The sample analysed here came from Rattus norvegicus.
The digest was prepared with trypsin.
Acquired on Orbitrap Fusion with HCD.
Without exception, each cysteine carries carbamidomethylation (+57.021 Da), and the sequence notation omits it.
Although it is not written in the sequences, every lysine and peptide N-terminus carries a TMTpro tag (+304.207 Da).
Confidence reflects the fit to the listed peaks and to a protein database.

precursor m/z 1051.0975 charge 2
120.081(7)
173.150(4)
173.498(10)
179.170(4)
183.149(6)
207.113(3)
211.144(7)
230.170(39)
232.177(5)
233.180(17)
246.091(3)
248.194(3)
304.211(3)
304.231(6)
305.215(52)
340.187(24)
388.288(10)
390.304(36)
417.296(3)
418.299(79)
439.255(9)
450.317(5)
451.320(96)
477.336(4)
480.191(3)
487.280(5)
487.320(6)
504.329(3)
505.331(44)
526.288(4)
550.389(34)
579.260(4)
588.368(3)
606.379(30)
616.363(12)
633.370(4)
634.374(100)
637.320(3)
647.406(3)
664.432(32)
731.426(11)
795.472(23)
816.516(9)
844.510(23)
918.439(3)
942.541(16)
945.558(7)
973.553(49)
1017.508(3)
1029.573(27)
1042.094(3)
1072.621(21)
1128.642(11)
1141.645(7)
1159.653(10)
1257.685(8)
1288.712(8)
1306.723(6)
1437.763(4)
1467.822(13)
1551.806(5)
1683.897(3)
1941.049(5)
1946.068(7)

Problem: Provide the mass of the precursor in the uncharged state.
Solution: Mass (neutral) 2100.180 Da, computed as (m/z − 1.00728) × 2.

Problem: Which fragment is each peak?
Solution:
451.320	y1 +K
550.389	y2 +V
664.432	y3 +N
795.472	y4 +M
942.541	y5 +F
1029.573	y6 +S
1128.642	y7 +V
1257.685	y8 +E
1467.822	y10 +PL
1683.897	y12 +SE
418.299	b1 +L
505.331	b2 +S
634.374	b3 +E
731.426	b4 +P
844.510	b5 +L
973.553	b6 +E
1072.621	b7 +V
1159.653	b8 +S
1306.723	b9 +F
1437.763	b10 +M
1551.806	b11 +N
647.406	y3-NH3
487.320	b2-H2O
616.363	b3-H2O
1141.645	b8-H2O
1288.712	b9-H2O
390.304	a1
477.336	a2
606.379	a3
816.516	a5
945.558	a6
1042.094	parent-H2O²⁺
183.149	int PL-CO
211.144	int PL
246.091	int MN
340.187	int EPL
439.255	int PLEV
480.191	int SFMN
526.288	int PLEVS
120.081	immonium F
305.215	cleaved tag

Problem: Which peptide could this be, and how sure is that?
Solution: LSEPLEVSFMNVK
Match confidence: high

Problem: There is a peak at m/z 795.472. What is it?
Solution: m/z 795.472 is assigned as y4, that is, the last 4 residues (MNVK), charge 1+.

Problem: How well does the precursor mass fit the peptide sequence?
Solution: By calculation the m/z is 1051.0966, which means an error of +0.9 ppm.

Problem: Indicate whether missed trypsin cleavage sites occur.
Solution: There are none.

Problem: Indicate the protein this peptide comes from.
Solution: Spectrin repeat containing nuclear envelope protein 1 (Syne1, A0ABK0LEP2), residues 721 to 733 (not unique: other genes encoding it, 2).